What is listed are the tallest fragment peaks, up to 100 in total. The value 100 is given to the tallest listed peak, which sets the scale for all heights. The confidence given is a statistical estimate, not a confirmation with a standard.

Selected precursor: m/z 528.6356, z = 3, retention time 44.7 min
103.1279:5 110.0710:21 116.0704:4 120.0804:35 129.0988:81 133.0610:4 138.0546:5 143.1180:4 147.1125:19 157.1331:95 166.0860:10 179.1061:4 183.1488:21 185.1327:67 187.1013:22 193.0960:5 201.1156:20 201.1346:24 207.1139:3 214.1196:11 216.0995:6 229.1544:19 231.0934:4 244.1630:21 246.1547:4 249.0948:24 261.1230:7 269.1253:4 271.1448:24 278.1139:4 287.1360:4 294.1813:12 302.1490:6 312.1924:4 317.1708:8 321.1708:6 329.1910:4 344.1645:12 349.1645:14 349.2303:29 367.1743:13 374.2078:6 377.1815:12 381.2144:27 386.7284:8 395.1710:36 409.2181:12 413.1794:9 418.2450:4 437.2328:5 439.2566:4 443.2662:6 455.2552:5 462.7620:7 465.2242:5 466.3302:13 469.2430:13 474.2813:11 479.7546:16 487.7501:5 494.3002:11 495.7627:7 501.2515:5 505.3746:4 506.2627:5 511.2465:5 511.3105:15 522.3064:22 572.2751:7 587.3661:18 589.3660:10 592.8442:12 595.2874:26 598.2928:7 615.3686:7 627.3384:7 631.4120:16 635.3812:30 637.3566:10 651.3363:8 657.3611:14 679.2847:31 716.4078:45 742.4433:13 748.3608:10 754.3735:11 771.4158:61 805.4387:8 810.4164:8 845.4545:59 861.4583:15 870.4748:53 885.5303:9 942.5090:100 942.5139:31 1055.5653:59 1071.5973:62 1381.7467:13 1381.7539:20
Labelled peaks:
246.1547 → y2 +AR
409.2181 → y3 +Y
522.3064 → y4 +L
635.3812 → y5 +L
386.7284 → y6++ +H
885.5303 → y7 +L
443.2662 → y7++
1071.5973 → y9 +GE
592.8442 → y10++ +L
1381.7539 → y12-H2O
157.1331 → a2
110.0710 → immonium H
Putative peptide: LAQSLGELHLLYAR (confidence 99%)
PTMs: none
Molecular formula: C72H118N20O20
Monoisotopic mass: 1582.8831 Da
Intensity explained: 17%
Neutral mass: 1582.885 Da
Order not fixed by the main ion series: L1-S4, G6-E7, A13-R14

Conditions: The peptides come from proteins digested with trypsin.